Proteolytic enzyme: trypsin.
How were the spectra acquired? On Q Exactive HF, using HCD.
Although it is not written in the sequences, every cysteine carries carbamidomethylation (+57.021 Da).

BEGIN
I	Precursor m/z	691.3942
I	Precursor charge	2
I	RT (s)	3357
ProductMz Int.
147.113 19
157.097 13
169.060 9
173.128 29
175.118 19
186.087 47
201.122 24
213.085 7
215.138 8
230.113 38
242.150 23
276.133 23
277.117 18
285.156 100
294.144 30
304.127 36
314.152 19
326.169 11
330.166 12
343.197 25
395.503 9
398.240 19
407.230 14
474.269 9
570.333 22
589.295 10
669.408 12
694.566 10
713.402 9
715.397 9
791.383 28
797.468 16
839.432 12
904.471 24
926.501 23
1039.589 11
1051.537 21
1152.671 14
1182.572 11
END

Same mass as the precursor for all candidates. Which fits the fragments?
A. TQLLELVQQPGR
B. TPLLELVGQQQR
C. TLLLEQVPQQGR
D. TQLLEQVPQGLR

TQLLEQVPQGLR, listed as D. b and y ions matched in the spectrum: 7 for A, 2 for B, 3 for C and 9 for D.

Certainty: high
Ions assigned: y1 = 175.118 | y5 = 570.333 | y6 = 669.408 | y7 = 797.468 | y8 = 926.501 | y9 = 1039.589 | y10 = 1152.671 | b2 = 230.113 | b3 = 343.197 | b2-17 = 213.085 | b3-17 = 326.169